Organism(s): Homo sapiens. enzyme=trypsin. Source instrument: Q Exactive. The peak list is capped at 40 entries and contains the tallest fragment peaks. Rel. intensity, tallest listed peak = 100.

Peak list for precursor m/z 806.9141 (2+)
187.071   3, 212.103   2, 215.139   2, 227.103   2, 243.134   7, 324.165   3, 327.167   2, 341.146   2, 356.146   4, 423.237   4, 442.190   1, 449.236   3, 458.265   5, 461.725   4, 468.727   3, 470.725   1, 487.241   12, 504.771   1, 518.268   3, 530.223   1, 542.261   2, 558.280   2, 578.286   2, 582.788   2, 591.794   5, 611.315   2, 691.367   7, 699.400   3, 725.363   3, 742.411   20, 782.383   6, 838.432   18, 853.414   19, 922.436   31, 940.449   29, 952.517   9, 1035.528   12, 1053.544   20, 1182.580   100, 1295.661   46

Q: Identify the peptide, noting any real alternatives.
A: {"VSHVSTGGGASLELLEG": 0.99}

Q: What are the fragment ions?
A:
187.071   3 [y2-H2O], 212.103   2 [unknown], 215.139   2 [internal-LE-CO], 227.103   2 [unknown], 243.134   7 [internal-LE], 324.165   3 [b3], 327.167   2 [unknown], 341.146   2 [unknown], 356.146   4 [unknown], 423.237   4 [b4], 442.190   1 [unknown], 449.236   3 [unknown], 458.265   5 [unknown], 461.725   4 [b11-H2O 2+], 468.727   3 [unknown], 470.725   1 [b11 2+], 487.241   12 [unknown], 504.771   1 [unknown], 518.268   3 [b12-H2O 2+], 530.223   1 [unknown], 542.261   2 [unknown], 558.280   2 [unknown], 578.286   2 [unknown], 582.788   2 [b13-H2O 2+], 591.794   5 [b13 2+], 611.315   2 [b6], 691.367   7 [unknown], 699.400   3 [unknown], 725.363   3 [b8], 742.411   20 [y7-H2O], 782.383   6 [b9], 838.432   18 [unknown], 853.414   19 [b10], 922.436   31 [b11-H2O], 940.449   29 [b11], 952.517   9 [unknown], 1035.528   12 [b12-H2O], 1053.544   20 [b12], 1182.580   100 [b13], 1295.661   46 [b14]